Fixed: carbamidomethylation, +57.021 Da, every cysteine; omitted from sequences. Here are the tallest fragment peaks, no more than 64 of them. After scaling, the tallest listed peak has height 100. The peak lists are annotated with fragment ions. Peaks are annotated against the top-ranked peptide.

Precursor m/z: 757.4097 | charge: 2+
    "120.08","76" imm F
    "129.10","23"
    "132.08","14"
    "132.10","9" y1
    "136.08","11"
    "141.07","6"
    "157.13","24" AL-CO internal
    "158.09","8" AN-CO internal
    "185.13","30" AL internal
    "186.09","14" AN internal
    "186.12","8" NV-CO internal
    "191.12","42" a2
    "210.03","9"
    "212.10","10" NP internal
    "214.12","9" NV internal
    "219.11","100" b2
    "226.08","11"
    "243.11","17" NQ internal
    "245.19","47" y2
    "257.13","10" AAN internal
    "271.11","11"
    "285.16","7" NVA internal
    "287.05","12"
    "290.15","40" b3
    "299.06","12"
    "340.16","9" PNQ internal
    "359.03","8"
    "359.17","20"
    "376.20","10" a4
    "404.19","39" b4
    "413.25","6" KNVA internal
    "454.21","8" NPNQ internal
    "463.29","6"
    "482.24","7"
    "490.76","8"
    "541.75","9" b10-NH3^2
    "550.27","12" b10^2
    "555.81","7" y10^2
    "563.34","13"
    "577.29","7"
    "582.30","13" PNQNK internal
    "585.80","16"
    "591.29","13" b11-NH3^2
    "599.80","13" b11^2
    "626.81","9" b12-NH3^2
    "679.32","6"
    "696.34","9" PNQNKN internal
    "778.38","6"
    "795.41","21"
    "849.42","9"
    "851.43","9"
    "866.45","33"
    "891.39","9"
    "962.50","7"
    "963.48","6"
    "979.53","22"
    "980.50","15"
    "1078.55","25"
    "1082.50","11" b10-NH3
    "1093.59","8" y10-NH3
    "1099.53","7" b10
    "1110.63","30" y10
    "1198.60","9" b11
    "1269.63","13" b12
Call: FAANPNQNKNVALL
Probability correct: 0.99
Elemental formula: C67H108N20O20
Precursor error: -0.0 ppm
Protein: ELAV-like protein 1 (ELAVL1, Q15717)
Location: 183-196
Specificity: one end was not made by the enzyme

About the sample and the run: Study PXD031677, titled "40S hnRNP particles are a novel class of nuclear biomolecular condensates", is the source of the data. The sample derives from Homo sapiens. Proteins were proteolysed with trypsin.